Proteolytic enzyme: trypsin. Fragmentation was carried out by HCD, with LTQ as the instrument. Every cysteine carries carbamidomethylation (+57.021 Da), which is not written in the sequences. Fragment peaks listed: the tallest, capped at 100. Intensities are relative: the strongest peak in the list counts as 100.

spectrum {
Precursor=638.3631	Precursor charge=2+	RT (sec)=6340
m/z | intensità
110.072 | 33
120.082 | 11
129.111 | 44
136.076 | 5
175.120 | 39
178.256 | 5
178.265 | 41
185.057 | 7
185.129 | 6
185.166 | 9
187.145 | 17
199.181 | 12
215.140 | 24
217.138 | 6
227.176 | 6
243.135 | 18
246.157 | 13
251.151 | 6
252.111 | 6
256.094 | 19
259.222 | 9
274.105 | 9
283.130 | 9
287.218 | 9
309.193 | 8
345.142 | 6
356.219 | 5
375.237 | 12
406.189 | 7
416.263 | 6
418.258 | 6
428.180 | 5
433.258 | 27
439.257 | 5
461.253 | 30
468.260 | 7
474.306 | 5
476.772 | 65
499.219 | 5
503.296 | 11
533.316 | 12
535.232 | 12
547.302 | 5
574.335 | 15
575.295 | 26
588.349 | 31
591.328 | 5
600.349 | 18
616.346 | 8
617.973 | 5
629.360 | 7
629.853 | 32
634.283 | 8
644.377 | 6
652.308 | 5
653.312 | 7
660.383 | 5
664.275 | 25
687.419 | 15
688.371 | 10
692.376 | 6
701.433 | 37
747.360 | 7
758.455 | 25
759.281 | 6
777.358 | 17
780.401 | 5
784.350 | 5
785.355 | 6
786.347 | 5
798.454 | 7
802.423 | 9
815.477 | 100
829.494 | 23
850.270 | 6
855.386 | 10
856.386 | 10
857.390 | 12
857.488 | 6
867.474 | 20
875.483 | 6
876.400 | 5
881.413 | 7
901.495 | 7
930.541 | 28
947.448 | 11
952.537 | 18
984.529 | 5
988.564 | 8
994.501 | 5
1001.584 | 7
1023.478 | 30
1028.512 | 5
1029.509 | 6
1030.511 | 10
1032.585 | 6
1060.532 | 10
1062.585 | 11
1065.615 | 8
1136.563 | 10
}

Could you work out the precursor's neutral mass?
Using (m/z − 1.00728) × 2, the mass is 1274.712 Da.

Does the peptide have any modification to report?
Yes, it is modified: cyclisation to pyroglutamate on the N-terminus.

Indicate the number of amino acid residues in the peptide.
Length: 11 residues.

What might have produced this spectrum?
1. [Gln->pyro-Glu]-QVLHNINVTVR [99%]

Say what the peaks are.
imm. H: 110.072
y(1): 175.120
y(3): 375.237
a(4): 433.258
b(4): 461.253
y(8)-NH3^2: 468.260
y(4): 474.306
y(8)^2: 476.772
y(9)^2: 533.316
a(5): 547.302
y(10)-NH3^2: 574.335
b(5): 575.295
y(5): 588.349
precursor-H2O^2: 629.360
precursor-NH3^2: 629.853
y(6): 701.433
y(7)-NH3: 798.454
b(7): 802.423
y(7): 815.477
b(8): 901.495
y(8): 952.537
b(9)-H2O: 984.529
y(9): 1065.615

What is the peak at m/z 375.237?
At m/z 375.237 the ion is y(3), which denotes the last 3 residues (TVR), charge 1+.

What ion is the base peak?
The ion y(7) accounts for m/z 815.477: the last 7 residues (NINVTVR), charge 1+.

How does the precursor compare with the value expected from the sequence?
The deviation from the calculated m/z of 638.3620 is +1.7 ppm.

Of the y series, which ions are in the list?
y1, y3, y4, y5, y6, y7, y8 and y9.